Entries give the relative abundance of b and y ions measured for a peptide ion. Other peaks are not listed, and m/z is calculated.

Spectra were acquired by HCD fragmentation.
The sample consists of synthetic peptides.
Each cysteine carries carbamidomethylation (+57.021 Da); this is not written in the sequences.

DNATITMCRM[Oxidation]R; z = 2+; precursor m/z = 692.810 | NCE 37
pk 175.12 37 (y1)
pk 230.08 100 (b2)
pk 301.11 48 (b3)
pk 322.15 4 (y2)
pk 402.16 33 (b4)
pk 578.28 2 (y9^2)
pk 616.29 2 (b6)
pk 635.30 22 (y10^2)
pk 747.33 7 (b7)
pk 1063.47 9 (b9)

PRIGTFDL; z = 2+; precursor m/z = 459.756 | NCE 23
pk 132.10 26 (y1)
pk 247.13 32 (y2)
pk 254.16 13 (b2)
pk 336.70 3 (b6^2)
pk 367.25 2 (b3)
pk 394.21 100 (b7^2)
pk 424.27 3 (b4)
pk 525.31 14 (b5)
pk 665.35 5 (y6)
pk 672.38 39 (b6)
pk 787.41 69 (b7)
pk 821.45 2 (y7)

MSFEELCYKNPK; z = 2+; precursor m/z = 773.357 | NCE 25
pk 147.11 6 (y1)
pk 219.08 18 (b2)
pk 244.17 77 (y2)
pk 358.21 58 (y3)
pk 366.15 9 (b3)
pk 461.74 2 (y7^2)
pk 486.30 18 (y4)
pk 495.19 19 (b4)
pk 526.27 7 (y8^2)
pk 590.79 18 (y9^2)
pk 624.23 18 (b5)
pk 649.37 26 (y5)
pk 651.78 2 (b10^2)
pk 664.32 100 (y10^2)
pk 707.84 69 (y11^2)
pk 737.32 12 (b6)
pk 809.40 64 (y6)
pk 897.35 8 (b7)
pk 922.48 46 (y7)
pk 1051.52 44 (y8)
pk 1060.41 9 (b8)
pk 1180.57 30 (y9)
pk 1188.51 14 (b9)
pk 1302.55 36 (b10)
pk 1327.64 13 (y10)
pk 1414.67 7 (y11)

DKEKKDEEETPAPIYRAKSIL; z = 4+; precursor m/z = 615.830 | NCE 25
pk 132.10 11 (y1)
pk 410.25 11 (y11^3)
pk 501.74 11 (b8^2)
pk 530.83 33 (y9^2)
pk 566.26 22 (b9^2)
pk 611.32 100 (y16^3)
pk 614.87 100 (y11^2)
pk 616.79 78 (b10^2)
pk 665.40 33 (y12^2)
pk 696.72 11 (y18^3)
pk 700.83 33 (b12^2)
pk 729.92 11 (y13^2)
pk 739.73 33 (y19^3)

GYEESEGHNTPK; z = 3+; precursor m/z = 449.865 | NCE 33
pk 147.11 25 (y1)
pk 221.09 54 (b2)
pk 244.17 100 (y2)
pk 298.66 12 (y5^2)
pk 327.17 29 (y6^2)
pk 345.21 20 (y3)
pk 350.13 3 (b3)
pk 391.69 13 (y7^2)
pk 435.21 70 (y8^2)
pk 459.26 36 (y4)
pk 499.73 23 (y9^2)
pk 564.25 29 (y10^2)
pk 596.32 26 (y5)
pk 645.78 2 (y11^2)
pk 653.34 76 (y6)
pk 782.38 26 (y7)
pk 869.41 66 (y8)
pk 998.45 4 (y9)

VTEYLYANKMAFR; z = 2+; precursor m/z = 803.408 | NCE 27
pk 175.12 10 (y1)
pk 201.12 12 (b2)
pk 322.19 5 (y2)
pk 330.17 19 (b3)
pk 393.22 12 (y3)
pk 419.22 1 (y7^2)
pk 493.23 21 (b4)
pk 500.76 8 (y8^2)
pk 524.26 14 (y4)
pk 557.30 11 (y9^2)
pk 606.31 13 (b5)
pk 638.83 39 (y10^2)
pk 652.36 8 (y5)
pk 703.35 42 (y11^2)
pk 753.87 48 (y12^2)
pk 766.40 27 (y6)
pk 769.38 7 (b6)
pk 837.44 63 (y7)
pk 1000.50 100 (y8)
pk 1113.59 40 (y9)
pk 1213.59 4 (b10)
pk 1276.65 18 (y10)
pk 1405.69 11 (y11)

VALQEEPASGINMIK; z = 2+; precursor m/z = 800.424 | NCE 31
pk 147.11 13 (y1)
pk 171.11 25 (b2)
pk 260.20 5 (y2)
pk 284.20 11 (b3)
pk 391.24 2 (y3)
pk 412.26 5 (b4)
pk 465.76 8 (y9^2)
pk 505.28 15 (y4)
pk 541.30 4 (b5)
pk 618.36 1 (y5)
pk 670.34 4 (b6)
pk 675.39 9 (y6)
pk 715.37 1 (y13^2)
pk 762.42 12 (y7)
pk 833.45 6 (y8)
pk 930.51 100 (y9)
pk 1059.55 21 (y10)
pk 1188.59 27 (y11)
pk 1316.65 7 (y12)

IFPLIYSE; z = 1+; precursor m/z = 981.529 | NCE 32
pk 235.09 21 (y2)
pk 261.16 61 (b2)
pk 358.21 100 (b3)
pk 398.16 17 (y3)
pk 471.30 66 (b4)
pk 511.24 12 (y4)
pk 584.38 25 (b5)
pk 624.32 3 (y5)
pk 721.38 64 (y6)
pk 747.44 7 (b6)
pk 868.45 9 (y7)